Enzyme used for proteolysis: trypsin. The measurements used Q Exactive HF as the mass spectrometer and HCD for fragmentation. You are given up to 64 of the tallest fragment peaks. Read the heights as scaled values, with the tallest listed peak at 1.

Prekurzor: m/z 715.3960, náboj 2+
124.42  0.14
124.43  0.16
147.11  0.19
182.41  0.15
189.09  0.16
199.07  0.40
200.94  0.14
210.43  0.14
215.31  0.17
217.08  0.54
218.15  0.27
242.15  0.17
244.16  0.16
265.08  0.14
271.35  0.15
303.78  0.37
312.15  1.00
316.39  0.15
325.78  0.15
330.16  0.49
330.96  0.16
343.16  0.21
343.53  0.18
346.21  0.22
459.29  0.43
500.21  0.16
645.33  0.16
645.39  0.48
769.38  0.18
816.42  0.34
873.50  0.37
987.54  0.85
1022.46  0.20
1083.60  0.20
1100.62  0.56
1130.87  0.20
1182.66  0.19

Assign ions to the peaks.
147.11 y(1), 189.09 a(2), 199.07 b(2)-H2O, 217.08 b(2), 218.15 y(2), 242.15 int(LQ), 312.15 b(3)-H2O, 330.16 b(3), 343.16 int(LND), 346.21 y(3), 459.29 y(4), 645.39 y(6), 873.50 y(8), 987.54 y(9), 1083.60 y(10)-NH3, 1100.62 y(10)

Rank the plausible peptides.
* DTLLNDLSVLQAK - near certain

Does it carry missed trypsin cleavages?
None.

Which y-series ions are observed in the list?
y1, y2, y3, y4, y6, y8, y9 and y10.